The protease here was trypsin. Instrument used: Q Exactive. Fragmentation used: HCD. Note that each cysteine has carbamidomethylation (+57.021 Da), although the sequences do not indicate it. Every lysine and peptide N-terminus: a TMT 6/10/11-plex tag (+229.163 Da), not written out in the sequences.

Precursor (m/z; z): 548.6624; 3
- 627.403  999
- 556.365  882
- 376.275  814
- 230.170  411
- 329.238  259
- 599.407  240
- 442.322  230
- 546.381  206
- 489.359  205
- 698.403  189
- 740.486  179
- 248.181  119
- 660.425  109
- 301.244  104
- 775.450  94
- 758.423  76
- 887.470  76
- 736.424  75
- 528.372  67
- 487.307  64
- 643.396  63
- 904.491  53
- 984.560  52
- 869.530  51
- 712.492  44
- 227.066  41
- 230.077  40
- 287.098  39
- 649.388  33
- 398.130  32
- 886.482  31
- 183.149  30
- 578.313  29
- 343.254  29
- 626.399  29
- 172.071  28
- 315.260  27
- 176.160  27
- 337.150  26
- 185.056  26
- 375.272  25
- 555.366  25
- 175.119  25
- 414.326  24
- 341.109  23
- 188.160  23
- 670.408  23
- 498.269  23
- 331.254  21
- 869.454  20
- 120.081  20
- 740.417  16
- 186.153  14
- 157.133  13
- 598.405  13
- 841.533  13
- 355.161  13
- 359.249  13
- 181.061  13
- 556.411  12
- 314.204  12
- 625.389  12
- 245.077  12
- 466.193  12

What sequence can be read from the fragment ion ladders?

The neutral mass calculated from the precursor m/z 548.6624 and charge 3+ is 1642.965 Da.

Series: y; read from: C-terminus; start: water plus a proton (19.018):
y1 376.275: +357.257 = K(+229.16)
y2 489.359: +113.084 = L/I
y3 546.381: +57.022 = G
y4 660.425: +114.044 = N
y5 775.450: +115.025 = D
y6 904.491: +129.041 = E
Between the last y ion and the whole peptide (MH+): 739.48 = an unassigned stretch

b fragments, read from the N-terminus, starting with one proton (1.007):
b1 329.238: +328.231 = V with the terminal +229.16
b2 442.322: +113.084 = L/I
b3 556.365: +114.043 = N
b4 627.403: +71.038 = A
b5 740.486: +113.083 = L/I
b6 869.530: +129.044 = E
b7 984.560: +115.030 = D

Assigned peptide VLNAIEDNGLK, theoretical mass 1642.966 Da. The masses do not tell L from I, so that choice is not read from the ladders.

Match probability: 99%
Annotated peaks: {"y_1": 376.275, "y_2": 489.359, "y_3": 546.381, "y_4": 660.425, "y_5": 775.450, "y_6": 904.491, "b_1": 329.238, "b_2": 442.322, "b_3": 556.365, "b_4": 627.403, "b_5": 740.486, "b_6": 869.530, "b_7": 984.560, "y_1-NH3": 359.249, "y_4-NH3": 643.396, "y_5-NH3": 758.423, "y_6-H2O": 886.482, "y_6-NH3": 887.470, "a_1": 301.244, "a_2": 414.326, "a_3": 528.372, "a_4": 599.407, "a_5": 712.492, "a_6": 841.533, "int(NG)": 172.071, "int(ED-H2O)": 227.066, "int(DN)": 230.077, "int(ED)": 245.077, "int(DNG)": 287.098, "cleaved tag": 230.170}